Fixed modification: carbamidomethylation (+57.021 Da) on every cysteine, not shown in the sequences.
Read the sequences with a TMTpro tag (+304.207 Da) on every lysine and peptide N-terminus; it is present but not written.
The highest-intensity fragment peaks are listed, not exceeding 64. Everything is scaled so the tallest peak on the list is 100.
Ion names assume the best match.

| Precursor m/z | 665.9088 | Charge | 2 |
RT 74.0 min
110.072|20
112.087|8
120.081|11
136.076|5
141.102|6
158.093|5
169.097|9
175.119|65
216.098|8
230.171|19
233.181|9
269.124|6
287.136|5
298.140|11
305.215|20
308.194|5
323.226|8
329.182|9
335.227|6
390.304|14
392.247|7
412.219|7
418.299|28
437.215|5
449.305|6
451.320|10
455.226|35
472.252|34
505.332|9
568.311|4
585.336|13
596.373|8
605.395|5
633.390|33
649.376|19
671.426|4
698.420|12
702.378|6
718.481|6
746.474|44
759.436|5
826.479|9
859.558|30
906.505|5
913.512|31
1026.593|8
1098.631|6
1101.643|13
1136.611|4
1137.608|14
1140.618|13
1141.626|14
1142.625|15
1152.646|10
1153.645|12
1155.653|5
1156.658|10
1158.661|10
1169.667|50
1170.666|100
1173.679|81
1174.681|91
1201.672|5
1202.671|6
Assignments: {"112.087": "immonium R-NH3", "158.093": "y1-NH3", "175.119": "y1", "287.136": "y2-NH3", "298.140": "internal PAE", "305.215": "tag ion", "329.182": "internal SQL", "390.304": "a1", "418.299": "b1", "455.226": "y4-NH3", "472.252": "y4", "505.332": "b2", "568.311": "y5-NH3", "585.336": "y5", "605.395": "a3", "633.390": "b3", "698.420": "y6", "718.481": "a4", "746.474": "b4", "826.479": "y7", "859.558": "b5", "913.512": "y8"}
Call: LSQLLPAER
Probability correct: 0.99
Modified residues: only the fixed ones
Theoretical neutral mass: 1329.7941 Da
Mass error: +6.7 ppm
Matched intensity: 39%
Cleavages seen: 6 of 8
Protein's organism: Homo sapiens
Order taken from the database: P6-E8

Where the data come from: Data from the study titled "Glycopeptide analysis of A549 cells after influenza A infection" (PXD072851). Cells lysed in strong lysis buffer, trypsin digestion, TMT labelling, glycopeptide enrichment with phenylboronic acid beads (glyco proteome), off-line pre-fractionation, nano-LC-MS/MS on Orbitrap (Q Exactive Plus / Exploris 480). Recorded for this sample: organism: Homo sapiens; influenza A virus; strain: A549; material: cells; fraction: F13. Digestion enzyme: trypsin. Peptide fragmentation: HCD.